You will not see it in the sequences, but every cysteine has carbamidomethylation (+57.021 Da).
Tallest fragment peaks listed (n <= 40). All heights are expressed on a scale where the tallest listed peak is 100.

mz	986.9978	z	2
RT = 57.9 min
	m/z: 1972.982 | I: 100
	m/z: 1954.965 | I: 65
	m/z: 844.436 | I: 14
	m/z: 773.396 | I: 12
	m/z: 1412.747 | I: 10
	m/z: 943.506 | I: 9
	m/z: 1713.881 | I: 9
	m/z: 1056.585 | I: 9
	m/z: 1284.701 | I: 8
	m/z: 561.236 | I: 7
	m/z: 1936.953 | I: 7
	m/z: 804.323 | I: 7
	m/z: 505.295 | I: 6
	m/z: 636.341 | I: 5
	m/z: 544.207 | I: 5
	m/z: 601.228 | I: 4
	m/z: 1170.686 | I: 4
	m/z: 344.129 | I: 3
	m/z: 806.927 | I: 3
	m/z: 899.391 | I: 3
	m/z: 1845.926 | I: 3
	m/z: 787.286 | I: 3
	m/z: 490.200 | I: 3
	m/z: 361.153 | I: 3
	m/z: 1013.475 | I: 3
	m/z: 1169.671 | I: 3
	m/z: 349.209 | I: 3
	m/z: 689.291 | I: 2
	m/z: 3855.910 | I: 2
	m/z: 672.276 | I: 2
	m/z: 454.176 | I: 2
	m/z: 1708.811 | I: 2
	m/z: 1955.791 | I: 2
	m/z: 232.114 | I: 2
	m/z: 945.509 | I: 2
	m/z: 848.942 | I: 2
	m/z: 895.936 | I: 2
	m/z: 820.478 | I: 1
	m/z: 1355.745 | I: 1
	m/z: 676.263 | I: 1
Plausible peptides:
1. QMTEAGADIIVAHMGVTTK (0.99)
PTMs: none | Elemental formula: C83H141N23O28S2 | Calculated monoisotopic mass: 1971.9758 Da | Precursor mass error: +2.7 ppm | Matched intensity: 72% | Cleavages seen: 14 of 18 | Precursor neutral mass: 1971.981 Da
Matched peaks: y3 +TTK 349.209, y5 +GV 505.295, y6 +M 636.341, y7 +H 773.396, y8 +A 844.436, y9 +V 943.506, y10 +I 1056.585, y11 +I 1169.671, y12 +D 1284.701, y13 +A 1355.745, y14 +G 1412.747, y16^2+ +EA 806.927, y17 +T 1713.881, b3 +QMT 361.153, b4 +E 490.200, b5 +A 561.236, b7 +GA 689.291, b8 +D 804.323, y17-NH3^2+ 848.942, b3-NH3 344.129, b5-NH3 544.207, b6-NH3 601.228, b7-NH3 672.276, b8-NH3 787.286, b9-H2O 899.391, b10-NH3 1013.475, b17-NH3 1708.811, a2 232.114, precursor 1972.982

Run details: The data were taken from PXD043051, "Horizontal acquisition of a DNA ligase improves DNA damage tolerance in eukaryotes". The biological material was derived from Adineta vaga. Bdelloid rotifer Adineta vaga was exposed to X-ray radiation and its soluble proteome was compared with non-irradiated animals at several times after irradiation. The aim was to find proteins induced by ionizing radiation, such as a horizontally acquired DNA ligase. Sample details: material: whole animal soluble protein extract. Protease: trypsin. Instrument used: timsTOF Pro.